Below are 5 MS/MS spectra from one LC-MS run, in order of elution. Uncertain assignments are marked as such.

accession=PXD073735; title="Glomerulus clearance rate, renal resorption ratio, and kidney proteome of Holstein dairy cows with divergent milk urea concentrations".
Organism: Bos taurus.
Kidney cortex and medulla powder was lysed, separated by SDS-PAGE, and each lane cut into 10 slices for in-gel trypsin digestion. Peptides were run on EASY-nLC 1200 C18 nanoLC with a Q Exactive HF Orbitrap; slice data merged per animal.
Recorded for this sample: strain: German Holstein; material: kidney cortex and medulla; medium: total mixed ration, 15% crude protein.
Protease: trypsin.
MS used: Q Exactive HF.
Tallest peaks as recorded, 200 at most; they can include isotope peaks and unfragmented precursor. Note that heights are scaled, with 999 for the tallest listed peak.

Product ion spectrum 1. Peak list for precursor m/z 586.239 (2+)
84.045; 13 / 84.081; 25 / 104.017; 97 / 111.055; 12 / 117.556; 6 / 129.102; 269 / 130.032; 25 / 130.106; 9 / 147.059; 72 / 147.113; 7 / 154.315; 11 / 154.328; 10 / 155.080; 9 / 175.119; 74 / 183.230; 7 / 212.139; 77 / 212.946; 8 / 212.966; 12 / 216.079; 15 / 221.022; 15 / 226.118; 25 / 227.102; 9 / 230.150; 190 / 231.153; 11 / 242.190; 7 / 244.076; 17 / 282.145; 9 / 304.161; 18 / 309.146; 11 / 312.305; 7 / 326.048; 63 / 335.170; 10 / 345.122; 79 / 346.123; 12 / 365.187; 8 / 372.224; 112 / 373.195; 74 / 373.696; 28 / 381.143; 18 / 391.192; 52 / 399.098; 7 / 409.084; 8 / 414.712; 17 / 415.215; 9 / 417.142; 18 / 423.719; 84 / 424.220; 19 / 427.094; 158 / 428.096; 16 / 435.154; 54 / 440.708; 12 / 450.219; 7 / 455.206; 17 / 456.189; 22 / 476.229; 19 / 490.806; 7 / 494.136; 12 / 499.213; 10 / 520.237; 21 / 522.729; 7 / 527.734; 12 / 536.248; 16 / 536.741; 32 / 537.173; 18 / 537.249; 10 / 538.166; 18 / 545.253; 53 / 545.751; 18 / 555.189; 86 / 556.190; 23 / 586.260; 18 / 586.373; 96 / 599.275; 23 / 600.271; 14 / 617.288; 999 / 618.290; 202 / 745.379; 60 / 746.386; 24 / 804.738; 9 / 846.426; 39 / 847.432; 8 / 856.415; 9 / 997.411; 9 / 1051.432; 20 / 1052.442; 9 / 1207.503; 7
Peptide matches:
- C(pam)C(triox)TKPESER	90%
Peak annotations:
617.29 → y(5)+
618.29 → y(5)+ M+1
230.15 → int TK
427.09 → b(3)+
555.19 → b(4)+
423.72 → y(7)++
212.14 → int TK-H2O
373.20 → y(6)++
175.12 → y(1)+
147.06 → a(1)+
326.05 → b(2)+
745.38 → y(6)+
391.19 → y(3)+
846.43 → y(7)+
373.70 → y(6)++ M+1
84.08 → imm. K-NH3
746.39 → y(6)+ M+1
599.28 → y(5)-H2O+
556.19 → b(4)+ M+1
520.24 → y(4)+
424.22 → y(7)++ M+1
538.17 → b(4)-NH3+
381.14 → int C(triox)TK
304.16 → y(2)+
537.17 → b(4)-H2O+
414.71 → y(7)-H2O++
428.10 → b(3)+ M+1
84.05 → imm. E-H2O
346.12 → int ESE
231.15 → int TK M+1
309.15 → y(5)++
499.21 → y(8)++
227.10 → int PE
415.22 → y(7)-H2O++ M+1
847.43 → y(7)+ M+1
409.08 → b(3)-H2O+
399.10 → a(3)+

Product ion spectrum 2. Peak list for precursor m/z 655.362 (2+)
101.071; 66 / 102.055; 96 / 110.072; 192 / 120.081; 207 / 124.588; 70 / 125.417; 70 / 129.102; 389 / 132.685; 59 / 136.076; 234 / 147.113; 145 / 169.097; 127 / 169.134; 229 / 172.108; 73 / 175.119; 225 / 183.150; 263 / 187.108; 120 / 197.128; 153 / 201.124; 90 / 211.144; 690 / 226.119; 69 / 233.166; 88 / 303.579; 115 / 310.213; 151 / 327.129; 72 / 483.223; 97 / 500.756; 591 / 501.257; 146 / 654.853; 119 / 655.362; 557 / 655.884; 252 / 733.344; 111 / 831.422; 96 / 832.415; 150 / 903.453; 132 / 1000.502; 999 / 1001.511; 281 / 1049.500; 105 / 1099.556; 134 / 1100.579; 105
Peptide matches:
- LPVPAVQDTVN(deam)R	75%
- LPVPAVQ(deam)DTVNR	20%
Peak annotations (first sequence):
1000.50 → y(9)+
211.14 → b(2)+
500.76 → y(9)++
655.36 → precursor++
1001.51 → y(9)+ M+1
183.15 → a(2)+
169.13 → int PV-CO
175.12 → y(1)+
197.13 → int PV
310.21 → b(3)+
832.42 → y(7)+
501.26 → y(9)++ M+1
903.45 → y(8)+
169.10 → int PA
733.34 → y(6)+
201.12 → int TV
101.07 → imm. Q

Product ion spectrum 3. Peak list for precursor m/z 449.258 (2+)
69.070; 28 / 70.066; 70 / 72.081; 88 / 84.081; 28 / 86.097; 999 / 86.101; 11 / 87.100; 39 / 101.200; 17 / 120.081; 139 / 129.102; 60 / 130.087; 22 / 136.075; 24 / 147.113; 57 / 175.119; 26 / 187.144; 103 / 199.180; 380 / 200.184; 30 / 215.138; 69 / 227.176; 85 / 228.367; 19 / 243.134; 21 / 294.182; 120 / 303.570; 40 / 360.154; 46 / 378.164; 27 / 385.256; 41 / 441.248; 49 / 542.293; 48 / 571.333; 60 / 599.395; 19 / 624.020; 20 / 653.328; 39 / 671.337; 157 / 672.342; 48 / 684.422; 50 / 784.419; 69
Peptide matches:
- IIETFFK	99%
Peak annotations:
86.10 → imm. L/I
199.18 → a(2)+
671.34 → y(5)+
120.08 → imm. F
294.18 → y(2)+
227.18 → b(2)+
784.42 → y(6)+
215.14 → int IE-CO
129.10 → y(1)-H2O+
147.11 → y(1)+
441.25 → y(3)+
672.34 → y(5)+ M+1
542.29 → y(4)+
360.15 → int ETF-H2O
653.33 → y(5)-H2O+
87.10 → imm. L/I M+1
200.18 → a(2)+ M+1
84.08 → imm. K-NH3
378.16 → int ETF
130.09 → y(1)-NH3+
243.13 → int IE

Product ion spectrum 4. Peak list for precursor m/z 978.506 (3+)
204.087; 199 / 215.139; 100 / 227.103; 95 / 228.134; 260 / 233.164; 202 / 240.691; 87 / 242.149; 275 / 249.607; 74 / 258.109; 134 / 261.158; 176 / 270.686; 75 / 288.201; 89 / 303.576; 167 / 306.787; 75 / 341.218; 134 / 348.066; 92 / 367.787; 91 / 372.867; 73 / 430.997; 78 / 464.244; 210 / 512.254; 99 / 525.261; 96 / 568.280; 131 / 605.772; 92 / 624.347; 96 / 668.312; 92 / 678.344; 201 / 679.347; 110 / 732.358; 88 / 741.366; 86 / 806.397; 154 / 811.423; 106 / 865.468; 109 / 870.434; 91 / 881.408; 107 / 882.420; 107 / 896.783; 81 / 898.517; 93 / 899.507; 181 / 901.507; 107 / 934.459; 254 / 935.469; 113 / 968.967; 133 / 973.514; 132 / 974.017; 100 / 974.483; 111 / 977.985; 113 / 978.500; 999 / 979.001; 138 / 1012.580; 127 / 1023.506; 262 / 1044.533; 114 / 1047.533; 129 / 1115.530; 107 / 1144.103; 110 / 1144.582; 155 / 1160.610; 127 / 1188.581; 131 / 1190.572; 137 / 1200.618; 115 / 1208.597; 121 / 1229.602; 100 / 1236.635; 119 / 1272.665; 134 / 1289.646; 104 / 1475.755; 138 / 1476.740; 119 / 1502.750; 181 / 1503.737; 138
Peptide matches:
- FLEQ(deam)QNQVLQTKWELLQQVDTSTR	25%
- FLEQQN(deam)QVLQTKWELLQQVDTSTR	20%
- FLEQQNQVLQTKWELLQQVDTSTR at M+1	20%
- FLEQQ(deam)NQVLQTKWELLQQVDTSTR	20%
Peak annotations (first sequence):
978.50 → precursor+++
934.46 → y(8)+
464.24 → y(4)+
233.16 → a(2)+
678.34 → y(6)+
261.16 → b(2)+
806.40 → y(7)+
1475.76 → y(12)+
1272.67 → y(21)++
341.22 → int QVL
973.51 → y(16)++
1047.53 → y(9)+
1160.61 → y(10)+
935.47 → y(8)+ M+1
679.35 → y(6)+ M+1
1144.10 → y(19)++
1289.65 → y(11)+
974.02 → y(16)++ M+1
1229.60 → b(10)+

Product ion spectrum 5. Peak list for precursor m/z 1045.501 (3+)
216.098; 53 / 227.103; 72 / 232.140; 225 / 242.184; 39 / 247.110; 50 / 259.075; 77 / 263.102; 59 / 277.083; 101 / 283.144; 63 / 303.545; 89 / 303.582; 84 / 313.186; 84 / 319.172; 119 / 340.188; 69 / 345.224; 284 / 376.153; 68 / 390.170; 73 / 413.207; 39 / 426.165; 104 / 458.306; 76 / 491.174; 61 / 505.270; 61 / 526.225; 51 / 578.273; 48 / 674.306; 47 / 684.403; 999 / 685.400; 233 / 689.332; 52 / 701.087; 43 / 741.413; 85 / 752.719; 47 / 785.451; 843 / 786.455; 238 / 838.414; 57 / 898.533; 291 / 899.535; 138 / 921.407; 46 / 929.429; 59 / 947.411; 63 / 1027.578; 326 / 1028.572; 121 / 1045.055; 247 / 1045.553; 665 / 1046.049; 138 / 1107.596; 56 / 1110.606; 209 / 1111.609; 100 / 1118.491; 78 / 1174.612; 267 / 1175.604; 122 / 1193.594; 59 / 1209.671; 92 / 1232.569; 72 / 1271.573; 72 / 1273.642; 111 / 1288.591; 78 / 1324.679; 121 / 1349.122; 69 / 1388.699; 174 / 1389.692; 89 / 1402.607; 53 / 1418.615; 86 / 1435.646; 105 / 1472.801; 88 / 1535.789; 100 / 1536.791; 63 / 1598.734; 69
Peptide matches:
- ALQSTGMGNSGNLGFYFDVM(ox)EITPEIIGR at M+1	98%
Peak annotations:
684.40 → y(6)+
785.45 → y(7)+
1027.58 → y(9)+
898.53 → y(8)+
345.22 → y(3)+
1174.61 → y(10)+
786.46 → y(7)+ M+1
685.40 → y(6)+ M+1
232.14 → y(2)+
1388.70 → y(12)+
899.54 → y(8)+ M+1
1028.57 → y(9)+ M+1
1435.65 → b(15)+
426.17 → int YFD
277.08 → int M(ox)E
1535.79 → y(13)+
1389.69 → y(12)+ M+1
313.19 → b(3)+
1118.49 → b(12)+
1288.59 → b(14)+
259.08 → int M(ox)E-H2O
458.31 → y(4)+
390.17 → int M(ox)EI
227.10 → int PE
1271.57 → b(14)-NH3+
340.19 → int PEI
1598.73 → b(16)+
376.15 → int VM(ox)E
947.41 → b(10)+
1536.79 → y(13)+ M+1
263.10 → int FD
216.10 → int QS
689.33 → b(7)+
247.11 → int VM(ox)